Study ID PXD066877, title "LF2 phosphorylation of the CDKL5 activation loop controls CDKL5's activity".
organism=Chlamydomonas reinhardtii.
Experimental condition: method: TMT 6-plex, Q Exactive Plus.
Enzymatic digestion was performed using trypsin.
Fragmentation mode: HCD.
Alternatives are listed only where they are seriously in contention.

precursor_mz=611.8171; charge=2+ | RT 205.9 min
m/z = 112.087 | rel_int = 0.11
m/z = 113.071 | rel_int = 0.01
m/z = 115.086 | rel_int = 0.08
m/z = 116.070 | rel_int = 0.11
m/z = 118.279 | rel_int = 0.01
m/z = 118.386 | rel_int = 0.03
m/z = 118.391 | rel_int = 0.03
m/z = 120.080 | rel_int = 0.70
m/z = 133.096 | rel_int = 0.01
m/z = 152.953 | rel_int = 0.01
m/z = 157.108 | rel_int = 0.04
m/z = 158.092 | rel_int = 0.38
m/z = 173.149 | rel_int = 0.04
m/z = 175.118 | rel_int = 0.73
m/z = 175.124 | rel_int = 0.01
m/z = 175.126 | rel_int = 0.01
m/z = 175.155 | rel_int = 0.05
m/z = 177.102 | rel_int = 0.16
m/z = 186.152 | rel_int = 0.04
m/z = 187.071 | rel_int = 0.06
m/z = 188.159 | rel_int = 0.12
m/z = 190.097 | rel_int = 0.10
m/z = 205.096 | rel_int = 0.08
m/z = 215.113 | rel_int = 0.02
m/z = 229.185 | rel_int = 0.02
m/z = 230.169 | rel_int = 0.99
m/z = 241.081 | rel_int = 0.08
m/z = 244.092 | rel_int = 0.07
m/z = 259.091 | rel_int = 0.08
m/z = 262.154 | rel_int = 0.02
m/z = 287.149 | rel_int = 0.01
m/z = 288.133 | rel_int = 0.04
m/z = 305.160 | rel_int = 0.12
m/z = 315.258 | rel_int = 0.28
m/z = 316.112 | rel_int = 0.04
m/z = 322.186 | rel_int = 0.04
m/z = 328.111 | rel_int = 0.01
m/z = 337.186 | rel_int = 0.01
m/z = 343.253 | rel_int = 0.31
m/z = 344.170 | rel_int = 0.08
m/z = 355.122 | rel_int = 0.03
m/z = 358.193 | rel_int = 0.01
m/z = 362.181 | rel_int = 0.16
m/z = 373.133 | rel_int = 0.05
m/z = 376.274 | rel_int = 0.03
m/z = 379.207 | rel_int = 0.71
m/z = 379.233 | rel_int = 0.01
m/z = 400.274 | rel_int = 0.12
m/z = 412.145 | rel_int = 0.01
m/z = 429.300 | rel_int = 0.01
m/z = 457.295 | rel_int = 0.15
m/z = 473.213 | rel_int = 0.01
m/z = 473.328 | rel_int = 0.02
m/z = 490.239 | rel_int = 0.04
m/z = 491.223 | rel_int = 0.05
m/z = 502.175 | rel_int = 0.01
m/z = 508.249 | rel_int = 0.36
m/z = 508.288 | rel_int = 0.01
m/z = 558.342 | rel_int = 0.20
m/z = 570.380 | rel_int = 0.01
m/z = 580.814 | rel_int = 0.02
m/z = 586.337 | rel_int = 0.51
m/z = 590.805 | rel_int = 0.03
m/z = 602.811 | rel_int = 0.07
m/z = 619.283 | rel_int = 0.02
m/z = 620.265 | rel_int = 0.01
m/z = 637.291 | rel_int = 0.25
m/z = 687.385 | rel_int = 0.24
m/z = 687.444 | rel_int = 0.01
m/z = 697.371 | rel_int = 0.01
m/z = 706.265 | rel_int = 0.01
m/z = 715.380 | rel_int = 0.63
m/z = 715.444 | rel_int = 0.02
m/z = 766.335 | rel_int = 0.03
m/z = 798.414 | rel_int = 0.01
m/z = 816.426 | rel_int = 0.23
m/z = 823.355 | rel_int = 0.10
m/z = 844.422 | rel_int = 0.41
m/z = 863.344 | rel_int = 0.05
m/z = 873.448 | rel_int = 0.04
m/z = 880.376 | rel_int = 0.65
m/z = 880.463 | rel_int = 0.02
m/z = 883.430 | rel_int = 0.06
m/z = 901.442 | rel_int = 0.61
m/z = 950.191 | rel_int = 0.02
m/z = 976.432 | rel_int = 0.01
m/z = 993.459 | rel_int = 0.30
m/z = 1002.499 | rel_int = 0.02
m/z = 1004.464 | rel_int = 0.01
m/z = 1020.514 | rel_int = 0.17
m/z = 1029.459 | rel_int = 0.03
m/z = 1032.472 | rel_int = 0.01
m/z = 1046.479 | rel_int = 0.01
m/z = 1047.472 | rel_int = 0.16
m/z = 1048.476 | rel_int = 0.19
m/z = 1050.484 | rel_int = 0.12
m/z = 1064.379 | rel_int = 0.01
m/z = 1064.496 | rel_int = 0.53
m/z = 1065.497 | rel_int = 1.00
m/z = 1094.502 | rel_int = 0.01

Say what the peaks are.
175.118 [y1+]; 322.186 [y2+]; 379.207 [y3+]; 508.249 [y4+]; 637.291 [y5+]; 766.335 [y6+]; 823.355 [y7+]; 880.376 [y8+]; 343.253 [b1+]; 400.274 [b2+]; 457.295 [b3+]; 586.337 [b4+]; 715.380 [b5+]; 844.422 [b6+]; 901.442 [b7+]; 157.108 [y1-H2O+]; 158.092 [y1-NH3+]; 305.160 [y2-NH3+]; 362.181 [y3-NH3+]; 490.239 [y4-H2O+]; 491.223 [y4-NH3+]; 619.283 [y5-H2O+]; 620.265 [y5-NH3+]; 863.344 [y8-NH3+]; 697.371 [b5-H2O+]; 883.430 [b7-H2O+]; 315.258 [a1+]; 429.300 [a3+]; 558.342 [a4+]; 687.385 [a5+]; 816.426 [a6+]; 873.448 [a7+]; 602.811 [parent-H2O++]; 177.102 [internal GF-CO]; 187.071 [internal GE]; 205.096 [internal GF]; 241.081 [internal EE-H2O]; 244.092 [internal GGE]; 259.091 [internal EE]; 316.112 [internal GEE]; 373.133 [internal GGEE]; 112.087 [immonium R-NH3]; 120.080 [immonium F]; 230.169 [whole tag]

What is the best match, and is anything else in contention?
[+229.1629]-LGGEEEGFR
Estimated confidence: 99%

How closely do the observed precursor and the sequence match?
The expected m/z is 611.8169, making the error +0.3 ppm.

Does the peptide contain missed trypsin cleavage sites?
No missed sites.

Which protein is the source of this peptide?
Cilia- and flagella-associated protein 91 (CFAP91, A8IH47), residues 988 to 996 (not unique: other genes encoding it, 1).

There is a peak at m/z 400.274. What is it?
m/z 400.274 represents b2+, namely the first 2 residues (LG), charge 1+.